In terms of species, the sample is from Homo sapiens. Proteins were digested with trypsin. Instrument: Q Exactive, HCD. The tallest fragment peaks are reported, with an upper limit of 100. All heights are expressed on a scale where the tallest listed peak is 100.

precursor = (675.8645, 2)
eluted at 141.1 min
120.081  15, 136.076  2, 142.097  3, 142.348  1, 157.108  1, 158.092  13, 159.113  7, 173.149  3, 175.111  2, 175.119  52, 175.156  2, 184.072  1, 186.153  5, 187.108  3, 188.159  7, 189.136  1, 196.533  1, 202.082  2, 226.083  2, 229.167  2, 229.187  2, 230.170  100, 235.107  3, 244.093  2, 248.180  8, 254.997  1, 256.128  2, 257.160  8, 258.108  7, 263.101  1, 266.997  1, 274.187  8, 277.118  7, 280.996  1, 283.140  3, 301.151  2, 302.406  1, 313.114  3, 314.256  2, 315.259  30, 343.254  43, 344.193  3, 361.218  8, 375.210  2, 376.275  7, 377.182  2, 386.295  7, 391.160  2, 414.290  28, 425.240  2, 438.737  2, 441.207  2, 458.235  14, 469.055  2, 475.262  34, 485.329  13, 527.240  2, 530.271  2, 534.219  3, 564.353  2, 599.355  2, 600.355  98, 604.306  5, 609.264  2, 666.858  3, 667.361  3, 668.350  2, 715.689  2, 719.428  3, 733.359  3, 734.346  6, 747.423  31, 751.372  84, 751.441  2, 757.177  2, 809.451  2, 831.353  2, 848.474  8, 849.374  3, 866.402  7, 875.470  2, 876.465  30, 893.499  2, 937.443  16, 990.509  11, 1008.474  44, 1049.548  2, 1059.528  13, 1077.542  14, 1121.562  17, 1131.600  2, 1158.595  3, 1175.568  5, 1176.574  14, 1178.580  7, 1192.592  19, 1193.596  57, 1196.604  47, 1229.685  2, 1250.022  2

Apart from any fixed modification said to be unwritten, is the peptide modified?
The answer is yes: a TMT 6/10/11-plex tag on the N-terminus.

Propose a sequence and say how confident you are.
(+229.16)-LAADFENSVR (99%)

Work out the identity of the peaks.
  175.119 y1
  274.187 y2
  361.218 y3
  475.262 y4
  604.306 y5
  751.372 y6
  866.402 y7
  937.443 y8
  1008.474 y9
  343.254 b1
  414.290 b2
  485.329 b3
  600.355 b4
  747.423 b5
  876.465 b6
  990.509 b7
  1077.542 b8
  157.108 y1-H2O
  158.092 y1-NH3
  257.160 y2-NH3
  344.193 y3-NH3
  458.235 y4-NH3
  733.359 y6-H2O
  734.346 y6-NH3
  849.374 y7-NH3
  1059.528 b8-H2O
  1158.595 b9-H2O
  315.259 a1
  386.295 a2
  719.428 a5
  848.474 a6
  1049.548 a8
  666.858 parent-H2O^2
  159.113 internal-SV-CO
  184.072 internal-NS-H2O
  187.108 internal-SV
  202.082 internal-NS
  226.083 internal-EN-H2O
  235.107 internal-DF-CO
  244.093 internal-EN
  258.108 internal-AAD
  263.101 internal-DF
  277.118 internal-FE
  283.140 internal-NSV-H2O
  301.151 internal-NSV
  391.160 internal-FEN
  120.081 imm F
  230.170 intact tag
  667.361 parent-H2O^2 M+1

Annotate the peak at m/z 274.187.
That peak, m/z 274.187, is y2: the last 2 residues (VR), charge 1+.

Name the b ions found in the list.
b1, b2, b3, b4, b5, b6, b7 and b8.

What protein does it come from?
Antiviral innate immune response effector IFIT1 (IFIT1, P09914), residues 466 to 475.

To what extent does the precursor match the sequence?
The mass error is +0.2 ppm, as the calculated m/z is 675.8644.